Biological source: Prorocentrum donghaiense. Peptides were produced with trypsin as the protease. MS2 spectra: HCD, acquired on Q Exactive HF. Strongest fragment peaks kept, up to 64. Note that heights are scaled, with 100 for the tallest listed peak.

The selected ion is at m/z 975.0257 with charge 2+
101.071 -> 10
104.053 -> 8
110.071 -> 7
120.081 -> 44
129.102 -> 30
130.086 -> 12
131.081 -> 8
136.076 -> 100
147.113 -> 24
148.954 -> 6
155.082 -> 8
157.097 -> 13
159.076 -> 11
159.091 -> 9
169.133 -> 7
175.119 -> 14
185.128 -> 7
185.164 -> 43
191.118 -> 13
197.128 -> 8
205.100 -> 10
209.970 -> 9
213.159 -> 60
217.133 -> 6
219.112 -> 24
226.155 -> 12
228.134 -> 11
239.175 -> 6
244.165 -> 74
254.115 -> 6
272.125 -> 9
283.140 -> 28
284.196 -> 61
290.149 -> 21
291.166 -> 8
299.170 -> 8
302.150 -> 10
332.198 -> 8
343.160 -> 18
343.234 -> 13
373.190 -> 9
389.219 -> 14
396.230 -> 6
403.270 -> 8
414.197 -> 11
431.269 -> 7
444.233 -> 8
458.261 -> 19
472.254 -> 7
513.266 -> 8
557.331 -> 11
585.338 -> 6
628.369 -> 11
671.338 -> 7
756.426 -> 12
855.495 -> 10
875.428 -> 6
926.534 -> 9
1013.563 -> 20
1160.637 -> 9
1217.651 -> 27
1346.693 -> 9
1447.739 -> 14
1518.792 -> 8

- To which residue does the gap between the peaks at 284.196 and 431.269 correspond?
  Gap of 147.073 observed, consistent with residue mass 147.068 for phenylalanine (F).

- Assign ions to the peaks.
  [(147.113, "y(1)"), (244.165, "y(2)"), (343.234, "y(3)"), (458.261, "y(4)"), (557.331, "y(5)"), (628.369, "y(6)"), (756.426, "y(7)"), (855.495, "y(8)"), (926.534, "y(9)"), (1013.563, "y(10)"), (1160.637, "y(11)"), (1217.651, "y(12)"), (1346.693, "y(13)"), (1447.739, "y(14)"), (1518.792, "y(15)"), (213.159, "b(2)"), (284.196, "b(3)"), (431.269, "b(4)"), (129.102, "y(1)-18"), (130.086, "y(1)-17"), (226.155, "y(2)-18"), (585.338, "b(6)-18"), (185.164, "a(2)"), (403.270, "a(4)"), (131.081, "internal SA-28"), (159.076, "internal SA"), (169.133, "internal VP-28"), (185.128, "internal IA"), (191.118, "internal AF-28"), (197.128, "internal VP"), (219.112, "internal AF"), (228.134, "internal VQ"), (290.149, "internal AFA"), (299.170, "internal AVQ"), (332.198, "internal IAF"), (414.197, "internal QAVD"), (101.071, "imm(Q)"), (120.081, "imm(F)")]

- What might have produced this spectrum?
  1) VIAFATEGFSAVQAVDVPK, confident

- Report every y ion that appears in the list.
  y1, y2, y3, y4, y5, y6, y7, y8, y9, y10, y11, y12, y13, y14 and y15.